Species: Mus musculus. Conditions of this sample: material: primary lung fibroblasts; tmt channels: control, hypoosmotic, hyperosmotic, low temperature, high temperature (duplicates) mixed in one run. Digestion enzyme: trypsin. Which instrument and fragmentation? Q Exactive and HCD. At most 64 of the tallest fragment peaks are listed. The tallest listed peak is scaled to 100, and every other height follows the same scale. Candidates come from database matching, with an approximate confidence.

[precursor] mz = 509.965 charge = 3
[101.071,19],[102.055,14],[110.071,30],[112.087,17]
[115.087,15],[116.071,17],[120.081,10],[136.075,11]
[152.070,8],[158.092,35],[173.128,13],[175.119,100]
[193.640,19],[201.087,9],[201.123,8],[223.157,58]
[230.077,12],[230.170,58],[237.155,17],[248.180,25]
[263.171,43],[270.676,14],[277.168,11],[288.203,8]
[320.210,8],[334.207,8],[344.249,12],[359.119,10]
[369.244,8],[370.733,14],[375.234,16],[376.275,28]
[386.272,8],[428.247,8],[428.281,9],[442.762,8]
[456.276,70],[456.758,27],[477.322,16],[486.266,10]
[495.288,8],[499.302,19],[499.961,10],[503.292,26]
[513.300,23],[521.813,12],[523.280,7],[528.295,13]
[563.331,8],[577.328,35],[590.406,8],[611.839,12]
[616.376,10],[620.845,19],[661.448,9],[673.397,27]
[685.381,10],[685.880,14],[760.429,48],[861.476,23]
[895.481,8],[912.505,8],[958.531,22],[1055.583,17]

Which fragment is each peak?
101.071 = Imm-Q | 112.087 = Imm-R-NH3 | 158.092 = y1-NH3 | 173.128 = int(SL-CO) | 175.119 = y1 | 193.640 = b1^2 | 201.123 = int(SL) | 230.170 = cleaved tag | 237.155 = b2^2 | 277.168 = b3-NH3^2 | 288.203 = y2 | 334.207 = b4^2 | 375.234 = y3 | 386.272 = b1 | 428.247 = b6^2 | 456.276 = b2-NH3 | 456.758 = b7^2 | 486.266 = y4-NH3 | 503.292 = y4 | 513.300 = b8^2 | 528.295 = y10^2 | 577.328 = b9^2 | 611.839 = b10-H2O^2 | 616.376 = y5 | 620.845 = b10^2 | 673.397 = y6 | 760.429 = y7 | 861.476 = y8 | 895.481 = b7-NH3 | 912.505 = b7 | 958.531 = y9 | 1055.583 = y10

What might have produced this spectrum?
[TMT6plex]-RSPPTSGLQSLR
How sure: confident, 99%

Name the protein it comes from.
Fos-related antigen 2 (Fosl2, P47930), residues 199 to 210.

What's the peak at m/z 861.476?
m/z 861.476 is assigned as y8, that is, the last 8 residues (TSGLQSLR), charge 1+.